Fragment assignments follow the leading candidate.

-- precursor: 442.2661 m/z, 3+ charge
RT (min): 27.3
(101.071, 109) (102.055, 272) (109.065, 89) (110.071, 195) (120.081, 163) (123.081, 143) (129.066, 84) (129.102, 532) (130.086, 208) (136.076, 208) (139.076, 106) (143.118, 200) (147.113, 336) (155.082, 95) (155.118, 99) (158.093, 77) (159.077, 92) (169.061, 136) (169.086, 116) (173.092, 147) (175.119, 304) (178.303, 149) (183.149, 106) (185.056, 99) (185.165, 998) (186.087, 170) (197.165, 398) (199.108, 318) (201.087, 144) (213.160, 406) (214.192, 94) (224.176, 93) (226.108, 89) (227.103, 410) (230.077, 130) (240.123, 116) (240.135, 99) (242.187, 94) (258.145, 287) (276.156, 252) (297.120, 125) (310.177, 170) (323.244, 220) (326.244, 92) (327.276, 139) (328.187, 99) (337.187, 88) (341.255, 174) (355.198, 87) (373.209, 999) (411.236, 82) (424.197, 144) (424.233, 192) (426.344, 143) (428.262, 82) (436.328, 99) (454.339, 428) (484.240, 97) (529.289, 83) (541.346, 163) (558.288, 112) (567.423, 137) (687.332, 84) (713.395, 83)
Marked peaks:
y(1) +K: 147.11
y(2) +E: 276.16
y(3) +P: 373.21
y(5) +GQ: 558.29
y(6) +E: 687.33
b(2) +KL: 242.19
b(3) +V: 341.26
b(4) +L: 454.34
b(5) +L: 567.42
y(1)-H2O: 129.10
y(1)-NH3: 130.09
y(2)-H2O: 258.15
y(3)-H2O: 355.20
y(4)-NH3: 484.24
b(2)-H2O: 224.18
b(3)-H2O: 323.24
b(4)-H2O: 436.33
a(2): 214.19
a(4): 426.34
internal LVL: 326.24
Q immonium: 101.07
E immonium: 102.06
Matches:
1) KLVLLAEGQPEK 0.99
Monoisotopic mass: 1323.7762 Da; Explained intensity: 40%; Cleavages seen: 9 of 11; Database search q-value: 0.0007; Protein: Rho GDP-dissociation inhibitor 3 (O3P69_002348, A0AAW0V6U8); Location: 96-107; Species: Scylla paramamosain; Precursor neutral mass: 1323.776 Da; Residues the ladder does not order: K1-L2, G8-Q9

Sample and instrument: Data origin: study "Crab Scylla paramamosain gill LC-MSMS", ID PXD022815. The sample was sourced from Scylla paramamosain. The digestion used trypsin. Measured on Orbitrap Fusion Lumos (HCD).